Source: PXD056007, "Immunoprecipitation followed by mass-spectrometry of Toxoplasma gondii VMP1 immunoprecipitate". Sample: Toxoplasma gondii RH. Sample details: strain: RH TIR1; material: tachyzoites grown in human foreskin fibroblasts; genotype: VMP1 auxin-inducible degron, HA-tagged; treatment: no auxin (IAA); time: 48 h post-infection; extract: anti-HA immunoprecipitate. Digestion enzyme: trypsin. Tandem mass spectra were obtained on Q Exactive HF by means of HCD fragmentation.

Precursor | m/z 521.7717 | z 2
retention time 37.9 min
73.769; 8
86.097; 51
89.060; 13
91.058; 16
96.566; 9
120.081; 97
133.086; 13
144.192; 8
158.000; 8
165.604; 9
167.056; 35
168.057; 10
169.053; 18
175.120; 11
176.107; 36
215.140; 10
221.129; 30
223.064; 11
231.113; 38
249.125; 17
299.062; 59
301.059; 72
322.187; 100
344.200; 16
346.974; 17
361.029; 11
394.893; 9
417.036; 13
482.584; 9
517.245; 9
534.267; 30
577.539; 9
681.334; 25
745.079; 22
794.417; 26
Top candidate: FTLFPDFR
Match confidence: confident, 99%
Mods: none; Molecular formula: C52H71N11O12; Calculated monoisotopic mass: 1041.5284 Da; Precursor error: +0.5 ppm; Share of listed intensity explained: 53%; Bonds covered: 5 of 7; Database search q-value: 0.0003; From protein: Dipeptidyl peptidase 1 (BN1205_055330, B9QIL3); Organism: Toxoplasma gondii
Interpreted peaks: 86.097 immonium L/I, 120.081 immonium F, 175.120 y1, 215.140 int. TL, 221.129 a2, 231.113 b2-H2O, 249.125 b2, 322.187 y2, 344.200 b3-H2O, 517.245 y4-NH3, 534.267 y4, 681.334 y5, 794.417 y6